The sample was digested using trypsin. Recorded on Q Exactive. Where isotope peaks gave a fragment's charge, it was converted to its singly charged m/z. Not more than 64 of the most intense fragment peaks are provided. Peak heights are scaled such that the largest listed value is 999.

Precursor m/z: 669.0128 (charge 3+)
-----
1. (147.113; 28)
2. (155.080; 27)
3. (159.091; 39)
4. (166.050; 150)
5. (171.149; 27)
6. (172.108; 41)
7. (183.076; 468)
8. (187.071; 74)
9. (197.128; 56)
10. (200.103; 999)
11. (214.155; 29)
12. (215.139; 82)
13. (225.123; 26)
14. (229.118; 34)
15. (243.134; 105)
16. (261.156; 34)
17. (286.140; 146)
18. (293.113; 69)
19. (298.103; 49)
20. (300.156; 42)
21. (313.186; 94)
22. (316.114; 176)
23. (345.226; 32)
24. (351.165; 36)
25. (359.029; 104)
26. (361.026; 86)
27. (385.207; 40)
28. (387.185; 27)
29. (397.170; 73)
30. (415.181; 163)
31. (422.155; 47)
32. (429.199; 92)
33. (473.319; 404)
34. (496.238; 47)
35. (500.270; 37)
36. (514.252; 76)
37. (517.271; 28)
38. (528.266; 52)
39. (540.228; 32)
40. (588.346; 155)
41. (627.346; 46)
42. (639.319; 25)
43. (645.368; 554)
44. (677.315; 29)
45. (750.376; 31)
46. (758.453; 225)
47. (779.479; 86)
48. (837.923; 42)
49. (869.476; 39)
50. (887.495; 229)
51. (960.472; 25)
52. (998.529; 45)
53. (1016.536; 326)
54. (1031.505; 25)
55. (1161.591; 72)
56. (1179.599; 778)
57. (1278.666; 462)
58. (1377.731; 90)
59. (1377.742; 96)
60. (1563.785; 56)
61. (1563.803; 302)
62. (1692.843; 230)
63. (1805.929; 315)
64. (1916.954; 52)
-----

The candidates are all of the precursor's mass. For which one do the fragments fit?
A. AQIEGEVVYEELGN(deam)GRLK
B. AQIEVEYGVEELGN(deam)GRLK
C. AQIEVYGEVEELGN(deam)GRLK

A; AQIEGEVVYEELGN(deam)GRLK. Matched b and y ions by option: 15 for A, 12 for B and 12 for C.

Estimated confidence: 0.99
Fragment matches:
* 147.113 = y1+
* 473.319 = y4+
* 588.346 = y5+
* 645.368 = y6+
* 758.453 = y7+
* 887.495 = y8+
* 1016.536 = y9+
* 1179.599 = y10+
* 1278.666 = y11+
* 1377.742 = y12+
* 1563.803 = y14+
* 1692.843 = y15+
* 1805.929 = y16+
* 200.103 = b2+
* 313.186 = b3+
* 869.476 = y8-H2O+
* 998.529 = y9-H2O+
* 1161.591 = y10-H2O+
* 837.923 = y15-H2O++
* 1916.954 = y17-NH3+
* 183.076 = b2-NH3+
* 172.108 = a2+
* 187.071 = internal EG
* 215.139 = internal IE-CO
* 225.123 = internal IE-H2O
* 229.118 = internal EV
* 243.134 = internal IE
* 286.140 = internal GEV
* 293.113 = internal YE
* 298.103 = internal EGE-H2O
* 300.156 = internal IEG
* 316.114 = internal EGE
* 385.207 = internal GEVV
* 415.181 = internal EGEV
* 422.155 = internal YEE
* 429.199 = internal IEGE